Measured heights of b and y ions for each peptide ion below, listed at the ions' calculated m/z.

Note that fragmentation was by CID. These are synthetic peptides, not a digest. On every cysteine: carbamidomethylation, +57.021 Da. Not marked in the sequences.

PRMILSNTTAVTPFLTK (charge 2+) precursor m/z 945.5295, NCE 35
[361.245:0.07] <y3>
[385.202:0.03] <b3>
[438.763:0.01] <y8^2>
[457.250:0.01] <b8^2>
[489.287:0.02] <y9^2>
[498.286:0.06] <b4>
[508.313:0.07] <y4>
[543.292:0.05] <b10^2>
[605.366:0.81] <y5>
[611.370:0.11] <b5>
[640.348:0.02] <y12^2>
[643.350:0.10] <b12^2>
[691.877:0.08] <b13^2>
[698.402:0.06] <b6>
[706.413:0.48] <y6>
[753.432:0.02] <y14^2>
[765.411:0.14] <b14^2>
[805.482:0.13] <y7>
[812.445:0.14] <b7>
[818.953:0.04] <y15^2>
[821.953:0.14] <b15^2>
[872.477:0.20] <b16^2>
[876.519:0.13] <y8>
[897.003:0.14] <y16^2>
[913.492:0.39] <b8>
[977.567:0.05] <y9>
[1014.540:0.08] <b9>
[1078.614:0.04] <y10>
[1085.577:0.24] <b10>
[1184.646:0.90] <b11>
[1192.657:0.03] <y11>
[1279.689:0.10] <y12>
[1285.693:1.00] <b12>
[1392.773:0.08] <y13>
[1505.857:0.01] <y14>
[1529.814:0.22] <b14>
[1636.898:0.07] <y15>
[1642.899:0.31] <b15>
[1743.946:0.05] <b16>

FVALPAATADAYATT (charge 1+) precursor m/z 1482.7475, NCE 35
[431.265:0.01] <b4>
[455.214:0.01] <y4>
[526.251:0.01] <y5>
[528.318:0.02] <b5>
[599.355:0.02] <b6>
[641.278:0.01] <y6>
[670.392:0.06] <b7>
[712.315:0.01] <y7>
[771.440:0.09] <b8>
[813.362:0.04] <y8>
[842.477:0.11] <b9>
[884.400:0.05] <y9>
[955.437:0.01] <y10>
[957.504:0.19] <b10>
[1028.541:0.43] <b11>
[1052.490:0.71] <y11>
[1165.573:0.27] <y12>
[1191.604:1.00] <b12>
[1236.611:0.08] <y13>
[1262.642:0.92] <b13>
[1335.679:0.06] <y14>
[1363.689:0.91] <b14>

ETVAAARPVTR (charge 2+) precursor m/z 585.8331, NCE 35
[175.119:0.11] <y1>
[231.098:0.04] <b2>
[276.167:0.03] <y2>
[314.698:0.01] <y5^2>
[330.166:0.05] <b3>
[350.193:0.01] <b7^2>
[350.217:0.01] <y6^2>
[375.235:0.01] <y3>
[385.735:0.06] <y7^2>
[401.203:0.03] <b4>
[421.254:0.10] <y8^2>
[448.253:0.01] <b9^2>
[470.788:0.12] <y9^2>
[472.240:0.63] <b5>
[472.288:0.63] <y4>
[521.312:1.00] <y10^2>
[543.277:0.03] <b6>
[628.389:0.01] <y5>
[699.378:0.30] <b7>
[699.426:0.30] <y6>
[770.463:0.04] <y7>
[796.431:0.01] <b8>
[841.500:0.03] <y8>
[895.500:0.04] <b9>
[940.569:0.01] <y9>
[996.547:0.28] <b10>

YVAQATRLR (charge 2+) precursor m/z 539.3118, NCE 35
[175.119:0.35] <y1>
[263.139:0.70] <b2>
[273.180:0.01] <y4^2>
[288.203:0.22] <y2>
[308.698:0.03] <y5^2>
[334.176:0.20] <b3>
[372.727:0.16] <y6^2>
[395.714:0.01] <b7^2>
[408.246:1.00] <y7^2>
[444.304:0.11] <y3>
[452.256:0.09] <b8^2>
[457.780:0.28] <y8^2>
[462.235:0.08] <b4>
[533.272:0.01] <b5>
[545.352:0.07] <y4>
[616.389:0.28] <y5>
[634.320:0.04] <b6>
[744.448:0.14] <y6>
[790.421:0.46] <b7>
[815.485:0.45] <y7>
[903.505:0.66] <b8>
[914.553:0.02] <y8>

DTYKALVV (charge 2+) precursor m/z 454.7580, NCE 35
[217.082:0.21] <b2>
[217.155:0.21] <y2>
[265.189:0.01] <y5^2>
[290.142:0.01] <b5^2>
[330.239:0.01] <y3>
[346.684:0.02] <b6^2>
[346.721:0.02] <y6^2>
[380.145:0.02] <b3>
[396.219:0.43] <b7^2>
[397.245:0.03] <y7^2>
[401.276:0.02] <y4>
[508.240:0.02] <b4>
[529.371:0.05] <y5>
[579.277:0.02] <b5>
[692.361:0.55] <b6>
[692.434:0.55] <y6>
[791.430:1.00] <b7>
[793.482:0.01] <y7>

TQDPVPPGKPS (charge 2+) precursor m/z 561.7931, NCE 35
[203.103:0.13] <y2>
[230.114:0.07] <b2>
[291.666:0.01] <y6^2>
[331.198:0.01] <y3>
[341.200:0.01] <y7^2>
[345.140:0.16] <b3>
[388.219:0.01] <y4>
[389.727:0.01] <y8^2>
[442.193:0.01] <b4>
[447.240:0.02] <y9^2>
[460.745:0.01] <b9^2>
[485.272:0.05] <y5>
[509.272:0.02] <b10^2>
[511.269:0.01] <y10^2>
[541.262:0.71] <b5>
[582.325:1.00] <y6>
[638.314:0.03] <b6>
[681.393:0.01] <y7>
[735.367:0.01] <b7>
[778.446:0.25] <y8>
[792.389:0.01] <b8>
[893.473:0.21] <y9>
[920.484:0.36] <b9>
[1017.536:0.01] <b10>
[1021.531:0.01] <y10>

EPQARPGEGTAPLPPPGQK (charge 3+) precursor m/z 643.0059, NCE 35
[215.126:0.01] <y4^2>
[227.103:0.01] <b2>
[263.653:0.01] <y5^2>
[275.171:0.01] <y2>
[312.179:0.33] <y6^2>
[332.193:0.01] <y3>
[340.180:0.01] <b6^2>
[355.161:0.01] <b3>
[368.690:0.01] <b7^2>
[368.721:0.01] <y7^2>
[417.248:0.93] <y8^2>
[426.198:0.02] <b4>
[429.246:0.02] <y4>
[452.766:0.17] <y9^2>
[503.290:0.18] <y10^2>
[512.246:0.01] <b10^2>
[526.298:0.05] <y5>
[531.801:0.03] <y11^2>
[547.765:0.11] <b11^2>
[582.299:0.04] <b5>
[596.291:0.01] <b12^2>
[596.322:0.01] <y12^2>
[623.351:1.00] <y6>
[652.833:0.05] <b13^2>
[673.359:0.08] <y14^2>
[679.352:0.01] <b6>
[701.360:0.01] <b14^2>
[736.374:0.05] <b7>
[736.435:0.05] <y7>
[751.410:0.03] <y15^2>
[786.928:0.07] <y16^2>
[798.412:0.01] <b16^2>
[833.488:0.85] <y8>
[850.958:0.01] <y17^2>
[865.416:0.01] <b8>
[890.952:0.01] <b18^2>
[899.484:0.01] <y18^2>
[904.525:0.05] <y9>
[1005.573:0.12] <y10>
[1023.485:0.01] <b10>
[1062.594:0.01] <y11>
[1094.522:0.07] <b11>
[1304.659:0.01] <b13>

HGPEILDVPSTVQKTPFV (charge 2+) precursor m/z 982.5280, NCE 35
[362.207:0.13] <y3>
[421.183:0.03] <b4>
[463.255:0.11] <y4>
[523.269:0.03] <b10^2>
[534.267:0.08] <b5>
[552.308:0.01] <y10^2>
[591.350:0.06] <y5>
[623.327:0.01] <b12^2>
[647.351:0.13] <b6>
[659.356:0.01] <y12^2>
[687.357:0.01] <b13^2>
[719.409:0.09] <y6>
[751.404:0.05] <b14^2>
[762.378:0.60] <b7>
[801.928:0.65] <b15^2>
[818.477:0.04] <y7>
[850.454:0.06] <b16^2>
[861.446:1.00] <b8>
[885.488:0.09] <y16^2>
[913.999:0.14] <y17^2>
[919.525:0.05] <y8>
[923.989:0.34] <b17^2>
[958.499:0.05] <b9>
[1006.557:0.02] <y9>
[1045.531:0.02] <b10>
[1103.609:0.60] <y10>
[1146.579:0.07] <b11>
[1202.678:0.38] <y11>
[1245.647:0.28] <b12>
[1317.705:0.08] <y12>
[1373.706:0.25] <b13>
[1430.789:0.08] <y13>
[1501.801:0.26] <b14>
[1543.873:0.02] <y14>
[1602.849:0.11] <b15>
[1699.901:0.01] <b16>
[1769.968:0.02] <y16>
[1826.990:0.01] <y17>

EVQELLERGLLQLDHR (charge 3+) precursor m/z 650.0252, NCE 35
[214.106:0.01] <y3^2>
[229.118:0.04] <b2>
[270.648:0.03] <y4^2>
[312.178:0.41] <y2>
[334.677:0.04] <y5^2>
[357.177:0.04] <b3>
[391.219:0.16] <y6^2>
[427.205:0.20] <y3>
[447.761:0.02] <y7^2>
[476.272:0.04] <y8^2>
[486.219:0.04] <b4>
[499.269:0.02] <b8^2>
[527.780:0.09] <b9^2>
[540.289:0.34] <y4>
[554.323:0.27] <y9^2>
[584.322:0.12] <b10^2>
[599.304:0.07] <b5>
[618.844:0.37] <y10^2>
[640.864:0.14] <b11^2>
[668.347:0.45] <y5>
[675.386:0.94] <y11^2>
[704.893:0.09] <b12^2>
[712.388:0.04] <b6>
[731.928:0.64] <y12^2>
[761.435:0.05] <b13^2>
[781.432:0.42] <y6>
[796.449:0.84] <y13^2>
[818.949:0.01] <b14^2>
[841.430:0.02] <b7>
[860.479:1.00] <y14^2>
[887.478:0.09] <b15^2>
[894.516:0.01] <y7>
[951.537:0.06] <y8>
[997.531:0.03] <b8>
[1054.553:0.11] <b9>
[1107.638:0.01] <y9>
[1167.637:0.14] <b10>
[1236.681:0.01] <y10>
[1280.721:0.07] <b11>
[1408.779:0.03] <b12>
[1521.864:0.01] <b13>
[1636.891:0.01] <b14>

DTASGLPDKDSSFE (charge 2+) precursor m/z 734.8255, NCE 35
[217.082:0.01] <b2>
[288.119:0.01] <b3>
[295.129:0.09] <y2>
[375.151:0.02] <b4>
[382.161:0.02] <y3>
[414.175:0.02] <y7^2>
[432.173:0.02] <b5>
[443.219:0.01] <b9^2>
[462.701:0.01] <y8^2>
[469.193:0.01] <y4>
[519.243:0.01] <y9^2>
[544.249:0.02] <b11^2>
[545.257:0.33] <b6>
[584.220:0.02] <y5>
[587.765:0.05] <b12^2>
[591.270:0.04] <y11^2>
[626.788:0.03] <y12^2>
[642.309:0.02] <b7>
[661.299:0.44] <b13^2>
[677.312:0.20] <y13^2>
[712.315:0.05] <y6>
[757.336:0.01] <b8>
[827.342:0.02] <y7>
[885.431:0.02] <b9>
[924.395:1.00] <y8>
[1000.458:0.02] <b10>
[1037.479:0.04] <y9>
[1087.490:0.07] <b11>
[1094.500:0.07] <y10>
[1174.522:0.19] <b12>
[1181.532:0.04] <y11>
[1252.569:0.01] <y12>
[1321.591:0.10] <b13>